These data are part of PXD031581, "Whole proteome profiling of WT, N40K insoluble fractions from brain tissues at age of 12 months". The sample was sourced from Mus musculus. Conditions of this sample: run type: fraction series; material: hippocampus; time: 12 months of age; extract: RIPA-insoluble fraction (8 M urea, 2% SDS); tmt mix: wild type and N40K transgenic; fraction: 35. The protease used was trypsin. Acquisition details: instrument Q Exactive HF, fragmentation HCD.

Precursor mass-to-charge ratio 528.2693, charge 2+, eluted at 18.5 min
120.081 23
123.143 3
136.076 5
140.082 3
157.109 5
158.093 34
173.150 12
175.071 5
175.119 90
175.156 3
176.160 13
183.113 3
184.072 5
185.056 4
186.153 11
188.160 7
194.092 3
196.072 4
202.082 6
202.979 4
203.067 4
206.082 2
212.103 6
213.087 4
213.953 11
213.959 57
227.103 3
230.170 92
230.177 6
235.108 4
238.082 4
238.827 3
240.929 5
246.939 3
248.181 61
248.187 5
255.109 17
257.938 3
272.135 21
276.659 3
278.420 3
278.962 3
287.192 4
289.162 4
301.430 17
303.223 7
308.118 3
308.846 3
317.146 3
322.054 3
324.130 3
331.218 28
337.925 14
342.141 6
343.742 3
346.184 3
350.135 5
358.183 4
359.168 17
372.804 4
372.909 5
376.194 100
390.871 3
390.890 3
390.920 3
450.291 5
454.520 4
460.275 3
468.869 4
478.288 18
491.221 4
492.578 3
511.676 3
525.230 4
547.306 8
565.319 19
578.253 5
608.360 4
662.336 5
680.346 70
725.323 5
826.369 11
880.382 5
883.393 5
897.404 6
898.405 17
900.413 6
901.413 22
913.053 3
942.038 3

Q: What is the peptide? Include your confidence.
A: [TMT6plex]-TFSDSNR
Match confidence: secure, 99%
Alternative assignments: n/a

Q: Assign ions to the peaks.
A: y1 +R (175.12); y2 +N (289.16); y3 +S (376.19); y4 +D (491.22); y5 +S (578.25); y6 +F (725.32); b1 +[TMT6plex]-T (331.22); b2 +F (478.29); b3 +S (565.32); b4 +D (680.35); y1-H2O (157.11); y1-NH3 (158.09); y2-NH3 (272.14); y3-H2O (358.18); y3-NH3 (359.17); b2-H2O (460.28); b3-H2O (547.31); b4-H2O (662.34); a1 (303.22); a2 (450.29); SD-CO internal (175.07); SN-H2O internal (184.07); SD-H2O internal (185.06); SN internal (202.08); SD internal (203.07); FS internal (235.11); FSD internal (350.14); imm F (120.08); tag ion (230.17)

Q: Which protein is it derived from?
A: Tyrosine-protein phosphatase non-receptor type 13 (Ptpn13, Q64512), residues 1284 to 1290.